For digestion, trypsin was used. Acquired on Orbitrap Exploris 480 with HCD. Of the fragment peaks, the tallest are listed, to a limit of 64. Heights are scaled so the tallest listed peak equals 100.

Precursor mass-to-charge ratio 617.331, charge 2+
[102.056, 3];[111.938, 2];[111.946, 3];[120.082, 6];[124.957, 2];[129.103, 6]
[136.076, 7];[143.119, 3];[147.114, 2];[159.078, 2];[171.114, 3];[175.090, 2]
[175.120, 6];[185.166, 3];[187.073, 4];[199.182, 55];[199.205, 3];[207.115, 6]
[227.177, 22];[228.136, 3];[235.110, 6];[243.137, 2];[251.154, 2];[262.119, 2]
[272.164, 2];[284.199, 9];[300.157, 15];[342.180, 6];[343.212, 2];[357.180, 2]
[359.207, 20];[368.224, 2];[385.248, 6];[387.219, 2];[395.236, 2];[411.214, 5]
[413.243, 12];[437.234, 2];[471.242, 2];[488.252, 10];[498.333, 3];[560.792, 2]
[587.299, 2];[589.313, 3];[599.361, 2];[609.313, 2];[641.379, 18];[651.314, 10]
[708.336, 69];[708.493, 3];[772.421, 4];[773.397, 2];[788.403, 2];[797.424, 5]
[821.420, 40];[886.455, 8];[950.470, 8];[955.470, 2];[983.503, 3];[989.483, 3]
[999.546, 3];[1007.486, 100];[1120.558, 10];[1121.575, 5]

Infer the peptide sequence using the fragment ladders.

Precursor neutral mass is 1232.647 Da (m/z 617.331, charge state 2+).

y series read C-terminus first; origin at water plus a proton (19.018):
y1 175.120: +156.102 = R
y3 359.207: +184.087 = a gap, perhaps P + S
y4 488.252: +129.045 = E
y5 651.314: +163.062 = Y
y6 708.336: +57.022 = G
y7 821.420: +113.084 = L/I
y8 950.470: +129.050 = E
y9 1007.486: +57.016 = G
Going from the last y ion to the whole peptide (MH+): 226.17 = a mass that would fit L/I + L/I

Series: b; read from: N-terminus; start: a proton (1.007):
b2 227.177: +226.170 = a mass that would fit L/I + L/I
b3 284.199: +57.022 = G
b4 413.243: +129.044 = E

Sequence with mass gaps: [226.170]GELGYE[184.087]R. L is written for L/I.

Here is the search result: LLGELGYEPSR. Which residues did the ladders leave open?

LL weighs 226.168, for the gap of 226.170.
PS weighs 184.085, for the gap of 184.087.
The peptide's calculated mass is 1232.640 Da.

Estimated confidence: 0.99
Annotated peaks:
  102.056 E immonium
  136.076 Y immonium
  143.119 LG-CO internal
  159.078 GE-CO internal
  171.114 LG internal
  175.120 y1
  187.073 GE internal
  199.182 a2
  227.177 b2
  243.137 EL internal
  284.199 b3
  300.157 LGE internal
  342.180 y3-NH3
  357.180 GELG internal
  359.207 y3
  385.248 a4
  395.236 b4-H2O
  411.214 y7++
  413.243 b4
  488.252 y4
  560.792 y10++
  651.314 y5
  708.336 y6
  821.420 y7
  950.470 y8
  989.483 y9-H2O
  1007.486 y9